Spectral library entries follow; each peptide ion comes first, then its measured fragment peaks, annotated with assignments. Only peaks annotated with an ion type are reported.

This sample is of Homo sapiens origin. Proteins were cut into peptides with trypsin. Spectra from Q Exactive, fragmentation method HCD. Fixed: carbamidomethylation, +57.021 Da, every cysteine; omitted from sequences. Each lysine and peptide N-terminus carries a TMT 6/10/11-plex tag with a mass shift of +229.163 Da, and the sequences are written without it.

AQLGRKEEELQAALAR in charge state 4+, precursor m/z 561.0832
<pre>
175.119  1000 = y1
581.006  627 = b11^3
604.685  578 = b12^3
501.319  524 = y5
230.171  442 = intact tag
500.625  431 = b9^3
429.266  418 = b2
628.364  381 = b13^3
871.005  317 = b11^2
430.277  309 = y4
741.920  299 = b9-17^2
158.093  240 = y1-17
359.241  234 = y3
612.344  227 = y6-17
457.611  213 = b8^3
229.130  202 = y2-17
689.732  174 = b15^3
548.356  167 = b6-17^2
906.522  160 = b12^2
301.208  158 = b1
742.459  155 = y7
542.351  155 = b3
496.289  150 = y11^3
538.320  145 = b10^3
612.876  119 = b7-17^2
246.156  119 = y2
185.129  109 = internal AL
414.596  109 = b7^3
</pre>
Reliability: 99%

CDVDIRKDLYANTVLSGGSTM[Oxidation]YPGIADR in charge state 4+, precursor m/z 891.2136
<pre>
719.324  1000 = b4
628.343  737 = y6
175.119  363 = y1
791.406  317 = y7
675.029  256 = b13^3
505.229  245 = b2
708.385  199 = b14^3 M+1
641.679  184 = b12^3 M+1
961.514  182 = b12^2
730.900  165 = b8^2
1012.040  159 = b13^2
531.290  153 = y5
745.745  138 = b15^3
641.346  137 = b12^3
230.170  133 = intact tag
708.051  132 = b14^3
1003.033  128 = b13-18^2
314.675  106 = y6^2
611.315  105 = y6-17
136.076  104 = immonium Y
1061.573  93 = b14^2
454.231  89 = internal PGIAD
268.166  71 = internal PGI
1053.069  66 = b14-17^2
361.183  65 = y3
155.082  64 = internal PG
487.603  62 = b8^3
722.389  51 = b8-17^2
339.203  51 = internal PGIA
604.297  49 = b3
904.496  47 = b11^2
</pre>
Reliability: 90%

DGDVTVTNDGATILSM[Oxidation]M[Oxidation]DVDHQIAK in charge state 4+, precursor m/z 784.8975
<pre>
717.362  1000 = b5
517.245  959 = b3
816.429  720 = b6
699.351  685 = b5-18
616.314  665 = b4
447.312  612 = y2
376.275  551 = y1
560.397  518 = y3
940.540  487 = y6
230.170  351 = intact tag
825.515  345 = y5
688.456  329 = y4
187.144  222 = internal TI-28
917.475  217 = b7
331.125  197 = internal TND
798.417  196 = b6-18
788.433  151 = a6
230.077  127 = internal ND
216.098  116 = internal TN
899.469  106 = b7-18
671.427  105 = y4-17
689.367  93 = a5
345.197  93 = b1
388.146  88 = internal TNDG
215.139  85 = internal TI
413.260  53 = y5^2
1039.612  52 = y7
</pre>
Reliability: 99%

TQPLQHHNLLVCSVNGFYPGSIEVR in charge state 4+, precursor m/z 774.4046
<pre>
757.419  1000 = y7
649.861  636 = b9^2
593.319  586 = b8^2
706.403  500 = b10^2
920.484  261 = y8
755.937  257 = b11^2
660.367  234 = y6
136.076  222 = immonium Y
274.187  213 = y2
934.530  210 = b6
120.081  201 = immonium F
797.471  179 = b5
536.298  171 = b7^2
379.213  170 = y7^2
459.276  168 = b2
175.119  147 = y1
433.576  136 = b9^3
1238.615  126 = y11
870.463  119 = b13-18^2
1124.573  96 = y10
230.170  84 = intact tag
242.113  81 = internal PGS
603.345  76 = y5
669.411  75 = b4
395.882  74 = b8^3
319.140  72 = internal NGF
484.240  64 = internal PGSIE
155.081  59 = internal PG
172.071  58 = internal NG
1067.551  56 = y9
740.392  55 = y7-17
252.109  55 = internal HN
331.217  49 = b1
471.272  48 = b10^3
467.768  46 = b6^2
676.691  45 = b16^3
697.392  44 = b10-18^2
835.952  44 = b12^2
403.229  41 = y3
224.103  40 = internal PGS-18
1014.534  40 = b16^2
641.354  39 = b9-17^2
1071.592  37 = b7
584.314  36 = b8-18^2
133.043  36 = immonium C(cam)
906.536  35 = a6
158.092  34 = y1-17
739.409  33 = y7-18
</pre>
Reliability: 99%

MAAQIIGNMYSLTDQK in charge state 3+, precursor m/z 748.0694
<pre>
631.344  1000 = b4
744.429  835 = b5
504.335  494 = y2
376.276  338 = y1
720.410  334 = y4
230.170  322 = intact tag
619.362  252 = y3
503.286  236 = b3
920.527  209 = y6
1028.578  191 = b8
857.513  190 = b6
487.308  139 = y2-17
432.249  137 = b2
136.076  119 = immonium Y
1083.589  112 = y7
914.535  100 = b7
603.349  100 = a4
716.434  98 = a5
833.494  86 = y5
361.211  73 = b1
173.129  54 = internal SL-28
303.113  51 = internal GNM
285.156  50 = internal IGN
902.516  43 = y6-18
172.072  42 = internal GN
1159.613  36 = b9
1000.581  30 = a8
486.324  30 = y2-18
333.216  27 = a1
197.129  24 = internal LT-18
201.124  23 = internal SL
215.139  23 = internal LT
416.197  21 = internal IGNM
1385.698  20 = y10
251.103  19 = internal YS
171.113  19 = internal IG
702.400  18 = y4-18
602.336  18 = y3-17
727.406  18 = b5-17
1391.710  18 = b11-18
</pre>
Reliability: 99%